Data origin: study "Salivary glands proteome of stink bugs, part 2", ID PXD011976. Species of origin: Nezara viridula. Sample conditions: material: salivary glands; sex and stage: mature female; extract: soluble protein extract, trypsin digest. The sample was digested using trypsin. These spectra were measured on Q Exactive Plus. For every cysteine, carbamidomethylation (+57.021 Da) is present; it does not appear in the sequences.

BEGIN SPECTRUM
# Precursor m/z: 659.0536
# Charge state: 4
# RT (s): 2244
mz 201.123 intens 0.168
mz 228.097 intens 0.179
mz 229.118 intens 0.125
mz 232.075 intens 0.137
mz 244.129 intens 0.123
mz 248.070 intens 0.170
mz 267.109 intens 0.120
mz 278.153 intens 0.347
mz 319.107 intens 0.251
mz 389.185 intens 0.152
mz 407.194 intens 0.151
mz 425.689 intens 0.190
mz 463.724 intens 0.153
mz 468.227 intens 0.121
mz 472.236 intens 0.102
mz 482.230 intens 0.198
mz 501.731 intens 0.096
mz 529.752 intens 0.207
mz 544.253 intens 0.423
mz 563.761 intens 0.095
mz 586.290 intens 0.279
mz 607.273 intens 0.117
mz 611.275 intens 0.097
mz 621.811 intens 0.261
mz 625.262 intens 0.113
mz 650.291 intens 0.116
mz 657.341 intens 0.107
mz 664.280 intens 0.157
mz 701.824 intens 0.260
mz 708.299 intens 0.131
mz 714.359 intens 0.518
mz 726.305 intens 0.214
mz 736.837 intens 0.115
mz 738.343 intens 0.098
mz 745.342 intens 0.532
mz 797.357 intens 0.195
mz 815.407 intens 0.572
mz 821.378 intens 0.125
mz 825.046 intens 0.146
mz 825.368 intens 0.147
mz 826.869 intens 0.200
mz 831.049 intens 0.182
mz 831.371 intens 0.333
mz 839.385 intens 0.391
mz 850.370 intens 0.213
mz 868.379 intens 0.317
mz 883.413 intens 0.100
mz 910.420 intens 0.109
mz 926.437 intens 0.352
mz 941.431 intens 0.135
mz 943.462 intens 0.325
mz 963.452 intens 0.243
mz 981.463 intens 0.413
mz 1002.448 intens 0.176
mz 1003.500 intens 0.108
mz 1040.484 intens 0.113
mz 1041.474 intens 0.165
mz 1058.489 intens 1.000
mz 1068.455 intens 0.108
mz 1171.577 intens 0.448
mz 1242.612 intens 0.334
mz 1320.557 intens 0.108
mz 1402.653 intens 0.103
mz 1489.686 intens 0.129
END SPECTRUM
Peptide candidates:
  AATN(deam)GHSIDIYSCALDQTGLHEMK	75%
Neutral mass: 2632.185 Da
Peak annotations:
- 201.123: int. SI
- 229.118: int. ID
- 232.075: int. CA
- 244.129: b(3)
- 248.070: int. SC
- 267.109: int. HE
- 278.153: y(2)
- 319.107: int. SCA
- 389.185: y(3)-H2O
- 407.194: y(3)
- 425.689: b(9)-H2O++
- 463.724: y(8)-NH3++
- 472.236: y(8)++
- 482.230: b(10)-H2O++
- 529.752: y(9)++
- 544.253: y(4)
- 563.761: b(11)-H2O++
- 586.290: y(10)++
- 607.273: b(12)-H2O++
- 621.811: y(11)++
- 657.341: y(5)
- 701.824: y(12)++
- 714.359: y(6)
- 736.837: y(13)-NH3++
- 745.342: y(13)++
- 797.357: y(21)+++
- 815.407: y(7)
- 826.869: y(14)++
- 831.049: y(22)+++
- 850.370: b(9)-H2O
- 868.379: b(9)
- 883.413: y(15)++
- 926.437: y(8)-NH3
- 943.462: y(8)
- 963.452: b(10)-H2O
- 981.463: b(10)
- 1040.484: y(9)-H2O
- 1041.474: y(9)-NH3
- 1058.489: y(9)
- 1171.577: y(10)
- 1242.612: y(11)
- 1402.653: y(12)
- 1489.686: y(13)